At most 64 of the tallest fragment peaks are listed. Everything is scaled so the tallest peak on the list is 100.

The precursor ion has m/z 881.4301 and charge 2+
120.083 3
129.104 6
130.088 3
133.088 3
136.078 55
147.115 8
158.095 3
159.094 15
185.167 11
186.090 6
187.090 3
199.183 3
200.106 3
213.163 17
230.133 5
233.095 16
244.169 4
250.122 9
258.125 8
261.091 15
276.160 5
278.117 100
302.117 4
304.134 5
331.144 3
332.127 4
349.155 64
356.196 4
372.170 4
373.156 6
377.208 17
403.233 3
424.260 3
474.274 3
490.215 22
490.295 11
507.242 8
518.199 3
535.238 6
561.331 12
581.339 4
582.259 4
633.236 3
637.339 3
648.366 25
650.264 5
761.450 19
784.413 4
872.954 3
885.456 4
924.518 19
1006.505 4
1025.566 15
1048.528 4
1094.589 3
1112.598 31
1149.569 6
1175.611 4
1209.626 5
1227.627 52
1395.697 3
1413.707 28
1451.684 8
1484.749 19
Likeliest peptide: YNAWDSTYLSALTEK (confident, 99%)
Precursor mass error: +11.3 ppm; Bonds covered: 13 of 14
Explained peaks: 129.104 = y1-H2O; 130.088 = y1-NH3; 136.078 = Y immonium; 147.115 = y1; 158.095 = int NA-CO; 159.094 = W immonium; 186.090 = int NA; 230.133 = int AW-CO; 250.122 = a2; 258.125 = int AW; 261.091 = b2-NH3; 276.160 = y2; 278.117 = b2; 302.117 = int WD; 331.144 = b3-H2O; 332.127 = b3-NH3; 349.155 = b3; 372.170 = int NAW; 373.156 = int AWD; 377.208 = y3; 490.295 = y4; 507.242 = a4; 535.238 = b4; 561.331 = y5; 633.236 = b5-NH3; 648.366 = y6; 650.264 = b5; 761.450 = y7; 924.518 = y8; 1025.566 = y9; 1094.589 = y10-H2O; 1112.598 = y10; 1209.626 = y11-H2O; 1227.627 = y11; 1395.697 = y12-H2O; 1413.707 = y12; 1484.749 = y13
Another precursor seems to contribute: VLVGGGMTYTFYAAQGK, charge 2, m/z 881.96; its peaks: 213.163 = b2; 403.233 = y4; 474.274 = y5; 637.339 = y6; 784.413 = y7; 885.456 = y8; 1048.528 = y9; 1149.569 = y10; 1451.684 = y14

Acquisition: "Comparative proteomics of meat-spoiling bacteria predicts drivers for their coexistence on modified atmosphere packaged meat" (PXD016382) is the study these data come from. Experimental condition: material: bacterial cells; medium: meat simulation medium; time: exponential growth phase. The proteins underwent trypsin digestion. Instrument: Q Exactive HF-X, HCD.